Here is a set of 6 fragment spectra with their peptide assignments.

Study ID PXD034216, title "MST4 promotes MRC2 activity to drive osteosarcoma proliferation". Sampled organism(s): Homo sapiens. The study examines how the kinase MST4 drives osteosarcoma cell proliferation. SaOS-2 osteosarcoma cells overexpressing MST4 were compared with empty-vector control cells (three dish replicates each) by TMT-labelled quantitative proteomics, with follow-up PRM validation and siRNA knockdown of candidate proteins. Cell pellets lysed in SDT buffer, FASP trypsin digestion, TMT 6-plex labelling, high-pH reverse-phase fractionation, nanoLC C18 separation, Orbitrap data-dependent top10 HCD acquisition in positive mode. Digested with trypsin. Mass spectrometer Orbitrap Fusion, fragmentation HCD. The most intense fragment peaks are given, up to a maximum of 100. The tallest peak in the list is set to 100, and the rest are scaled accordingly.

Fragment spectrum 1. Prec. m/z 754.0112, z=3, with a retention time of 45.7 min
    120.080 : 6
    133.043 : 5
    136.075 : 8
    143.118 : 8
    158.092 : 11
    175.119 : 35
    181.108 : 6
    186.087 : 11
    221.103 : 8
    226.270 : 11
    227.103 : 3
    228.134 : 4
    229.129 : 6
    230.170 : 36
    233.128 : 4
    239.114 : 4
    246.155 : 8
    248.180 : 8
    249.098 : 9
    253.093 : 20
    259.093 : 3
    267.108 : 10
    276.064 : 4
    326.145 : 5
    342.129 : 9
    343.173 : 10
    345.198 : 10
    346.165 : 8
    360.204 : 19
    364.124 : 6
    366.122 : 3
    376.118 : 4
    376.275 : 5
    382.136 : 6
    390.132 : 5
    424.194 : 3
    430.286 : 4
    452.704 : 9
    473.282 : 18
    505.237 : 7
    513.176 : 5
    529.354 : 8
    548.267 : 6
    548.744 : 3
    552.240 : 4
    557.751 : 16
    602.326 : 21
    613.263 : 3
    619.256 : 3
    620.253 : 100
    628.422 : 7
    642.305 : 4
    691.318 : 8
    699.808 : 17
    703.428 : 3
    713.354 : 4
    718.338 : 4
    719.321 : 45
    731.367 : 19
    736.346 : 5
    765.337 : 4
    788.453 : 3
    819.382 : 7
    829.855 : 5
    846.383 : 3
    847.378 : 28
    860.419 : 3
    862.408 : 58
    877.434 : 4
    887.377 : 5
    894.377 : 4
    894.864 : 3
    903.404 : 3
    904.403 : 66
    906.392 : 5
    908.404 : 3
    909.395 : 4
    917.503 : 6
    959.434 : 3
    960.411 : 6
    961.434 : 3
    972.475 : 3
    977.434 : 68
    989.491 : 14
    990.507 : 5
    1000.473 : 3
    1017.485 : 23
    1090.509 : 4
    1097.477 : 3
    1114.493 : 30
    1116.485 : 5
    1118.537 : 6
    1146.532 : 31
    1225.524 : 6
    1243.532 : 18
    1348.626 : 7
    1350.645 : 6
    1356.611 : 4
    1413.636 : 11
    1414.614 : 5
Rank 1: [TMT6plex]-DC[Carbamidomethyl]DVQGLEHDMEEINAR - 99%
Modifications: a TMT 6/10/11-plex tag on the N-terminus and carbamidomethylation on C2
Matched intensity: 79%
Protein's organism: Homo sapiens
Fragment ions: 133.04 imm C(cam) | 158.09 y1-NH3 | 175.12 y1 | 186.09 QG internal | 228.13 VQ internal | 229.13 y2-NH3 | 230.17 intact tag | 239.11 EH-CO internal | 246.16 y2 | 249.10 EH-H2O internal | 253.09 HD internal | 259.09 EE internal | 267.11 EH internal | 276.06 C[Carbamidomethyl]D internal | 343.17 y3-NH3 | 345.20 b1 | 360.20 y3 | 364.12 EHD-H2O internal | 376.12 DME internal | 382.14 EHD internal | 390.13 MEE internal | 473.28 y4 | 513.18 EHDM internal | 548.74 y9-H2O++ | 557.75 y9++ | 602.33 y5 | 613.26 y10-H2O++ | 620.25 b3 | 642.31 b9++ | 699.81 b10++ | 713.35 y6-H2O | 719.32 b4 | 731.37 y6 | 765.34 b11++ | 819.38 a5 | 829.86 b12++ | 847.38 b5 | 862.41 y7 | 887.38 b6-NH3 | 894.38 b13++ | 904.40 b6 | 959.43 y8-H2O | 960.41 y8-NH3 | 977.43 y8 | 989.49 a7 | 1000.47 b7-NH3 | 1017.49 b7 | 1097.48 y9-NH3 | 1114.49 y9 | 1118.54 a8 | 1146.53 b8 | 1225.52 y10-H2O | 1243.53 y10 | 1356.61 y11 | 1413.64 y12

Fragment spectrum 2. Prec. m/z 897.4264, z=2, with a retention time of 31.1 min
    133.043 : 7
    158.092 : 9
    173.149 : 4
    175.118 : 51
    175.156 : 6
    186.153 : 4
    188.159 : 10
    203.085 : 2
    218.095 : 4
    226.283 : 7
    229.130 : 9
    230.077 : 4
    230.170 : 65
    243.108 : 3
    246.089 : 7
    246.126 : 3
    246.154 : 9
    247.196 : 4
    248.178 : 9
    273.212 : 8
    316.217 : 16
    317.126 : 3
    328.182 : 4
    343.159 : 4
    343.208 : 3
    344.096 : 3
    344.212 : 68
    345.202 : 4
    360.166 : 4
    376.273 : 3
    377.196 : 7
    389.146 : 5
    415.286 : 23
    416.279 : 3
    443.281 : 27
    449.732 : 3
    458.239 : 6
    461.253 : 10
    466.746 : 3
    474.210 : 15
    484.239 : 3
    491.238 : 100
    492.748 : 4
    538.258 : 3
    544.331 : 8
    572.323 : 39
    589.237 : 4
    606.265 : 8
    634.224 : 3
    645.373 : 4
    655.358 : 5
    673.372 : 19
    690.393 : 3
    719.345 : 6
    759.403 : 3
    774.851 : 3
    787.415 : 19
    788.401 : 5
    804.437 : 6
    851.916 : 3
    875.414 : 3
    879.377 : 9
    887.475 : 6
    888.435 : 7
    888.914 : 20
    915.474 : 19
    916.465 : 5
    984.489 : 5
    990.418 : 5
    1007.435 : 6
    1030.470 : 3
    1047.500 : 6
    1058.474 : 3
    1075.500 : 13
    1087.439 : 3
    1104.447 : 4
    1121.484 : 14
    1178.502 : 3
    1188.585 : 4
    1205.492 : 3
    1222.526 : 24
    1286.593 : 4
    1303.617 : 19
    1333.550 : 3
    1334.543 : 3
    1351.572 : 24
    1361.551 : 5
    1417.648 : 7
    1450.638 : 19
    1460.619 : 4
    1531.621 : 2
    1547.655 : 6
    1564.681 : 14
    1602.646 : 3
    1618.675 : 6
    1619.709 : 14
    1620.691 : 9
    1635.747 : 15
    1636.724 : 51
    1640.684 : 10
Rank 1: [TMT6plex]-NVETNQC[Carbamidomethyl]LDNMAR - 99%
Modifications: a TMT 6/10/11-plex tag on the N-terminus and carbamidomethylation on C7
Matched intensity: 72%
Protein's organism: Homo sapiens
Fragment ions: 133.04 imm C(cam) | 158.09 y1-NH3 | 175.12 y1 | 203.09 MA internal | 218.10 NM-CO internal | 229.13 y2-NH3 | 230.08 DN internal | 230.17 intact tag | 243.11 NQ internal | 246.09 NM internal | 246.15 y2 | 316.22 a1 | 317.13 NMA internal | 343.16 LDN internal | 344.21 b1 | 360.17 y3-NH3 | 377.20 y3 | 389.15 C[Carbamidomethyl]LD internal | 415.29 a2 | 443.28 b2 | 474.21 y4-NH3 | 491.24 y4 | 544.33 a3 | 572.32 b3 | 589.24 y5-NH3 | 606.27 y5 | 645.37 a4 | 655.36 b4-H2O | 673.37 b4 | 719.35 y6 | 787.42 b5 | 879.38 y7 | 887.48 a6 | 888.91 p-NH3++ | 915.47 b6 | 990.42 y8-NH3 | 1007.44 y8 | 1047.50 a7 | 1058.47 b7-NH3 | 1075.50 b7 | 1104.45 y9-NH3 | 1121.48 y9 | 1188.59 b8 | 1205.49 y10-NH3 | 1222.53 y10 | 1286.59 b9-NH3 | 1303.62 b9 | 1333.55 y11-H2O | 1334.54 y11-NH3 | 1351.57 y11 | 1417.65 b10 | 1450.64 y12

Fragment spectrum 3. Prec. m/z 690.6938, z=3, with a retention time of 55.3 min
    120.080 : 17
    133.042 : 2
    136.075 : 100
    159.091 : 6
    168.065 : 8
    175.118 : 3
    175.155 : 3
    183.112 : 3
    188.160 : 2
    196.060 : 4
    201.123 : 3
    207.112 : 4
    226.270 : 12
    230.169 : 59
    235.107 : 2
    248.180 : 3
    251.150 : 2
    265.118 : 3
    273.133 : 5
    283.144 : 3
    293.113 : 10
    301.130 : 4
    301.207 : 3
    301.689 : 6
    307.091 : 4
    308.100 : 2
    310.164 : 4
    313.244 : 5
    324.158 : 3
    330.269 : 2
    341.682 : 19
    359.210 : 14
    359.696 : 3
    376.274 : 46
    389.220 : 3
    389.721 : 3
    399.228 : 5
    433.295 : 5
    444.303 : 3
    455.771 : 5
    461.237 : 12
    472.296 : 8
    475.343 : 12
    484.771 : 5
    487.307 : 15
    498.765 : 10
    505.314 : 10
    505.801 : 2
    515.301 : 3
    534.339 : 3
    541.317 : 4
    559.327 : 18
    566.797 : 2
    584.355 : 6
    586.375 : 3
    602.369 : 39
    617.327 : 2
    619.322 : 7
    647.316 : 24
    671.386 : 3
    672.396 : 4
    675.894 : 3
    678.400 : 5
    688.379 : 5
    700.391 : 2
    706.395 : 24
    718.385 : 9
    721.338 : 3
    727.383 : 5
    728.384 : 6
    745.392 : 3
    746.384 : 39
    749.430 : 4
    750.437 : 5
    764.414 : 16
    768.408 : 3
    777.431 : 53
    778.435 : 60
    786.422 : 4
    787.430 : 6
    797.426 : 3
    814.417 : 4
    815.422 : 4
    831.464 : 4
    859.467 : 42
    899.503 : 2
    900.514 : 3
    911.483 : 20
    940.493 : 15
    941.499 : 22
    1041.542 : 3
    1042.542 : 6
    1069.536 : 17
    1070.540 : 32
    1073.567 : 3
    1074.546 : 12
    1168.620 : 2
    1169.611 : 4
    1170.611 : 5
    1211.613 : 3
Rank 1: [TMT6plex]-AC[Carbamidomethyl]WVLHYFC[Carbamidomethyl]EVK[TMT6plex] - 99%
Modifications: a TMT 6/10/11-plex tag on the N-terminus, carbamidomethylation on C2, carbamidomethylation on C9 and a TMT 6/10/11-plex tag on K12
Matched intensity: 42%
Protein's organism: Homo sapiens
Fragment ions: 120.08 imm F | 133.04 imm C(cam) | 136.08 imm Y | 159.09 imm W | 230.17 intact tag | 301.21 b1 | 376.27 y1 | 461.24 b2 | 475.34 y2 | 498.77 b6++ | 586.38 y3-H2O | 619.32 a3 | 647.32 b3 | 718.39 a4 | 746.38 b4 | 764.41 y4 | 859.47 b5 | 911.48 y5 | 1074.55 y6 | 1211.61 y7

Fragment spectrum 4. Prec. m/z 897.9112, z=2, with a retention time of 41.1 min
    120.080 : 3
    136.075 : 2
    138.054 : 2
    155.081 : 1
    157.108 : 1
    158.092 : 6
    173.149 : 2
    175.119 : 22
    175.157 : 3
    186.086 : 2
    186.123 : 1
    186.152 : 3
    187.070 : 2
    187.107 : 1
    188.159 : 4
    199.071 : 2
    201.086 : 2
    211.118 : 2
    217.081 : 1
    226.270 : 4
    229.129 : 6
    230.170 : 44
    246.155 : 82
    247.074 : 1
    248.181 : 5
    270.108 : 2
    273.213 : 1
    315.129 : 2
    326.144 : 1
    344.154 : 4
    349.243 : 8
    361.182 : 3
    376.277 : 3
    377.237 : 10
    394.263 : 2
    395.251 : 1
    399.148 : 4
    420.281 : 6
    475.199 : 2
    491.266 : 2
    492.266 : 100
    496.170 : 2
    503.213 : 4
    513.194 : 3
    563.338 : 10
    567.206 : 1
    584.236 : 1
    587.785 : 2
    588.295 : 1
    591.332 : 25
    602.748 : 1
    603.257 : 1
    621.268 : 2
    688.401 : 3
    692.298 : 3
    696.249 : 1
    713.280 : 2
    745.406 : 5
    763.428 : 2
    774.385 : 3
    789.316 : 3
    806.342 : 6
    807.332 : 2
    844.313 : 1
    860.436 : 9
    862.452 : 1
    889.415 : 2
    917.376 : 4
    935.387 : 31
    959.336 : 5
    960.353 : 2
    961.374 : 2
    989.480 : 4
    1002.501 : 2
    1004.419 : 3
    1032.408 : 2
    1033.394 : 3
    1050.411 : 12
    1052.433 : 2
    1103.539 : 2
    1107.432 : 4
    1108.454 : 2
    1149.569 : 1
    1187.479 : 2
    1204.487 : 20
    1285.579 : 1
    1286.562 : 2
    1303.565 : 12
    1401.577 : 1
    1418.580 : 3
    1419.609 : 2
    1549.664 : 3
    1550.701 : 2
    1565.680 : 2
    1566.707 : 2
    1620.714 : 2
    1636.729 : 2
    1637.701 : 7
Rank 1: [TMT6plex]-FDVPGDENAEMDAR - 99%
Modifications: a TMT 6/10/11-plex tag on the N-terminus
Matched intensity: 80%
Protein's organism: Homo sapiens
Fragment ions: 120.08 imm F | 155.08 PG internal | 157.11 y1-H2O | 158.09 y1-NH3 | 175.12 y1 | 186.09 NA internal | 187.07 DA internal | 201.09 AE internal | 229.13 y2-NH3 | 230.17 intact tag | 246.16 y2 | 247.07 MD internal | 270.11 PGD internal | 315.13 ENA internal | 344.15 y3-NH3 | 349.24 a1 | 361.18 y3 | 377.24 b1 | 399.15 PGDE internal | 475.20 y4-NH3 | 492.27 b2 | 513.19 PGDEN internal | 563.34 a3 | 591.33 b3 | 602.75 y11++ | 603.26 y5-H2O | 621.27 y5 | 692.30 y6 | 745.41 b5 | 789.32 y7-NH3 | 806.34 y7 | 860.44 b6 | 917.38 y8-H2O | 935.39 y8 | 989.48 b7 | 1032.41 y9-H2O | 1033.39 y9-NH3 | 1050.41 y9 | 1107.43 y10 | 1204.49 y11 | 1285.58 b10-H2O | 1286.56 b10-NH3 | 1303.57 y12 | 1418.58 y13 | 1549.66 b12 | 1620.71 b13

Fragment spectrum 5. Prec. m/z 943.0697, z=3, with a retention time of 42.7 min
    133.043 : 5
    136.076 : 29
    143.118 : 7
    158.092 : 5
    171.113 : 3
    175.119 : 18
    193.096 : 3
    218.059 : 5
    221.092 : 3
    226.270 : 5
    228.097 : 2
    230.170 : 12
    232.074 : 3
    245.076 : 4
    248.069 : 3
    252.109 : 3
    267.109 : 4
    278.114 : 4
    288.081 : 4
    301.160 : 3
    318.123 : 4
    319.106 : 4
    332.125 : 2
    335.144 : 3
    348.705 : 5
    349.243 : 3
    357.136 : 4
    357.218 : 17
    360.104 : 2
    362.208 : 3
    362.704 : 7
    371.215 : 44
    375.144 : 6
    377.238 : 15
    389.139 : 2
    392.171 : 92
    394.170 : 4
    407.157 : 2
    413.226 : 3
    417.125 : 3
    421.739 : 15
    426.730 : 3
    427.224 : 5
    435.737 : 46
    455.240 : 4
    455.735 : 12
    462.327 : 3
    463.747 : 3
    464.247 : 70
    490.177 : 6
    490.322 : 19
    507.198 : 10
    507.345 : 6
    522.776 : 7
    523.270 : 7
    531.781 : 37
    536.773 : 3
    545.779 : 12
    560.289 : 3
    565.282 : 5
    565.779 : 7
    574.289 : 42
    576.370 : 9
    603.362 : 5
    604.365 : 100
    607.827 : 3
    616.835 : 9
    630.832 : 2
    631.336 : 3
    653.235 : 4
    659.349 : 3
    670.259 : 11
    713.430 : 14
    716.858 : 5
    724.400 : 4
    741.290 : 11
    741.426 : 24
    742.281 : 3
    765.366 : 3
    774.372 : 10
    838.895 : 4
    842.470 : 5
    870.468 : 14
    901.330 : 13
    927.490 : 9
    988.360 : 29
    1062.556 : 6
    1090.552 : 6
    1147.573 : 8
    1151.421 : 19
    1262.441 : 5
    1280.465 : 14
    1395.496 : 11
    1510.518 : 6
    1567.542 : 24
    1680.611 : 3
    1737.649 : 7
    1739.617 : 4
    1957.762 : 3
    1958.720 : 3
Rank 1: [TMT6plex]-FLNHEGYGIGDDEYSC[Carbamidomethyl]AYDGC[Carbamidomethyl]R - 99%
Modifications: a TMT 6/10/11-plex tag on the N-terminus, carbamidomethylation on C16 and carbamidomethylation on C21
Matched intensity: 84%
Protein's organism: Homo sapiens
Fragment ions: 133.04 imm C(cam) | 136.08 imm Y | 143.12 GI-CO internal | 158.09 y1-NH3 | 171.11 GI internal | 175.12 y1 | 193.10 GY-CO internal | 218.06 GC[Carbamidomethyl] internal | 221.09 GY internal | 230.17 intact tag | 232.07 C[Carbamidomethyl]A internal | 245.08 DE internal | 248.07 SC[Carbamidomethyl] internal | 252.11 NH internal | 267.11 HE internal | 278.11 GYG internal | 288.08 GDD internal | 318.12 y2-NH3 | 319.11 SC[Carbamidomethyl]A internal | 349.24 a1 | 360.10 DDE internal | 362.21 b4-H2O++ | 362.70 b4-NH3++ | 371.22 b4++ | 375.14 y3-NH3 | 377.24 b1 | 392.17 y3 | 407.16 EGYG internal | 417.13 GDDE internal | 426.73 b5-H2O++ | 427.22 b5-NH3++ | 435.74 b5++ | 455.24 b6-H2O++ | 455.74 b6-NH3++ | 462.33 a2 | 464.25 b6++ | 490.32 b2 | 507.20 y4 | 536.77 b7-H2O++ | 545.78 b7++ | 565.28 b8-H2O++ | 565.78 b8-NH3++ | 574.29 b8++ | 576.37 a3 | 604.37 b3 | 630.83 b9++ | 631.34 b9++ iso1 | 653.24 y5-NH3 | 659.35 b10++ | 670.26 y5 | 713.43 a4 | 716.86 b11++ | 724.40 b4-NH3 | 741.29 y6 | 741.43 b4 | 765.37 b12-H2O++ | 774.37 b12++ | 838.90 b13++ | 842.47 a5 | 870.47 b5 | 901.33 y7 | 927.49 b6 | 988.36 y8 | 1062.56 a7 | 1090.55 b7 | 1147.57 b8 | 1151.42 y9 | 1280.47 y10 | 1395.50 y11 | 1510.52 y12 | 1567.54 y13 | 1680.61 y14 | 1737.65 y15

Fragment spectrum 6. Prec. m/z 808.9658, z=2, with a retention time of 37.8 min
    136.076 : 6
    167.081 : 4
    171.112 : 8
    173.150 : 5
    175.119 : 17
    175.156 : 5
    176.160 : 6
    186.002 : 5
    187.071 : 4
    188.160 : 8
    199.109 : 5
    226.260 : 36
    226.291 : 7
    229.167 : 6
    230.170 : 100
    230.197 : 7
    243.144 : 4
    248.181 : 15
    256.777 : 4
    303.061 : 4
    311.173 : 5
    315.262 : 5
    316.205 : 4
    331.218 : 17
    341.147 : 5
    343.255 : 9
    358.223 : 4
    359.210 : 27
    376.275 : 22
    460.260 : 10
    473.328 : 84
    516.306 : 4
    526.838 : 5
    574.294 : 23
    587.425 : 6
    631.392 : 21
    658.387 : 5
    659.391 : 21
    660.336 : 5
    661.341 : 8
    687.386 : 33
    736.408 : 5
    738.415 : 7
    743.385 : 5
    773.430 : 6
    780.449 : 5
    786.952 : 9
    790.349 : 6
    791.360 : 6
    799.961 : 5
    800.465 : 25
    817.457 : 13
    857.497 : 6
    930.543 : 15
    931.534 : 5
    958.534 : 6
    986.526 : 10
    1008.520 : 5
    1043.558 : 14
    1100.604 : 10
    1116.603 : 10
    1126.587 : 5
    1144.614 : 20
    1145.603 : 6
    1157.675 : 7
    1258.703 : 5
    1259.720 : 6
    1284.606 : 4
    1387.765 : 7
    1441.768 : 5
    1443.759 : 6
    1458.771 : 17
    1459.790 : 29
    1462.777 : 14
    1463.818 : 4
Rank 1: [TMT6plex]-ETGGILGEGTPK[TMT6plex] - 99%
Modifications: a TMT 6/10/11-plex tag on the N-terminus and a TMT 6/10/11-plex tag on K12
Matched intensity: 58%
Protein's organism: Homo sapiens
Fragment ions: 171.11 GI internal | 187.07 GE internal | 199.11 TP internal | 230.17 intact tag | 331.22 a1 | 359.21 b1 | 376.28 y1 | 460.26 b2 | 473.33 y2 | 574.29 b4 | 631.39 y4 | 659.39 a5 | 687.39 b5 | 799.96 p-H2O++ | 800.47 b6 | 817.46 y6 | 857.50 b7 | 930.54 y7 | 958.53 a8 | 986.53 b8 | 1043.56 b9 | 1116.60 a10 | 1126.59 b10-H2O | 1144.61 b10 | 1157.68 y10 | 1258.70 y11